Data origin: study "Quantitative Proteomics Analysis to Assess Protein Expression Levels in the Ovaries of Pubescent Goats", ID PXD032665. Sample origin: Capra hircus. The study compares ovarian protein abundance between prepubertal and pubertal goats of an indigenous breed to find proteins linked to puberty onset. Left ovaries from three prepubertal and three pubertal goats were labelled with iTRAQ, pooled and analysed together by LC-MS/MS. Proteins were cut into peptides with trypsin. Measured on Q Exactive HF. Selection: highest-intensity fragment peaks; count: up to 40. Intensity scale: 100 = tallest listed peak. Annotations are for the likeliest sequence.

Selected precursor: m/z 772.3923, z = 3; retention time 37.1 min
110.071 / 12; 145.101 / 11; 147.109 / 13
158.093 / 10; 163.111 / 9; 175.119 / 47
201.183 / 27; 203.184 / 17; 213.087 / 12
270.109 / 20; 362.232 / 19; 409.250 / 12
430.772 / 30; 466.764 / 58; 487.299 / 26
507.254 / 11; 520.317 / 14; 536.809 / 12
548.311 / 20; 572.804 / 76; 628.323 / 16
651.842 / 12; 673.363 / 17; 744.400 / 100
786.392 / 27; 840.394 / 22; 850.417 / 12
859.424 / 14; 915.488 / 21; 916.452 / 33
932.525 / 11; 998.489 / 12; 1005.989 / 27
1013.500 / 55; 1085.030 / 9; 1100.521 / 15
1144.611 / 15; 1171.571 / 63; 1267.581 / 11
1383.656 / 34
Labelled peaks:
- 175.119: y1 +R
- 487.299: y4 +QAI
- 673.363: y6 +GE
- 744.400: y7 +A
- 859.424: y8 +D
- 916.452: y9 +G
- 1013.500: y10 +P
- 507.254: y10++
- 1100.521: y11 +S
- 1171.571: y12 +A
- 1383.656: y14 +PN(+0.98)
- 362.232: b1 +(+304.21)-G
- 548.311: b2 +W
- 409.250: b4++ +LR
- 932.525: b5 +D
- 466.764: b5++
- 1144.611: b7 +PN(+0.98)
- 572.804: b7++
- 651.842: b9++ +AS
- 786.392: b12++ +PGD
- 850.417: b14++ +AG
- 158.093: y1-NH3
- 915.488: b5-NH3
- 1005.989: b17-NH3++
- 520.317: a2
- 213.087: int DP
- 270.109: int PGD
Proposed peptides:
1) (+304.21)-GWLRDPN(+0.98)ASPGDAGEQAIR 0.99
Modifications: an iTRAQ 8-plex tag on the N-terminus and deamidation on N7
Theoretical neutral mass: 2314.1609 Da
Mass error: -2.5 ppm
Matched intensity: 80%
Bond coverage: 14 of 18
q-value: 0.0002